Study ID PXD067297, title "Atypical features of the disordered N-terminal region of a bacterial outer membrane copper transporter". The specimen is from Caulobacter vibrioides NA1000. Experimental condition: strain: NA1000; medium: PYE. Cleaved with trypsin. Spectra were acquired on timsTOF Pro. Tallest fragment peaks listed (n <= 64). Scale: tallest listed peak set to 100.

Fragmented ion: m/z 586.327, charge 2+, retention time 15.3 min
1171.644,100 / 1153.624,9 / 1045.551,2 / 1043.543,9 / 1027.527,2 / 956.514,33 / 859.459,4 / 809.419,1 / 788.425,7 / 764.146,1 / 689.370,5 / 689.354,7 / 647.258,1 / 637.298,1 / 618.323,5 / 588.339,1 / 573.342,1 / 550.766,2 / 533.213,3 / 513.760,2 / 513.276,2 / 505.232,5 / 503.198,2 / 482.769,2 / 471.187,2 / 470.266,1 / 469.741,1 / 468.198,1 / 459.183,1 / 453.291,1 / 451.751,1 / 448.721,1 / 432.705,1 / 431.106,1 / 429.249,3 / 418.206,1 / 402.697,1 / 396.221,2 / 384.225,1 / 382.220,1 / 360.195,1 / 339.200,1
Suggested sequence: KSPAVALSGGER
Confidence in the match: 0.99
Alternative assignments: none close
Intensity explained: 77%; Protein's organism: Caulobacter vibrioides; Neutral mass: 1170.639 Da
Peaks accounted for: parent 1171.644, y10 956.514, y11 1043.543, y8 788.425, y7 689.354, y5 505.232, y6 618.323, y9 859.459, y11-H2O++ 513.276, y11-NH3++ 513.760, y4 418.206, PAVA internal 339.200, b4 384.225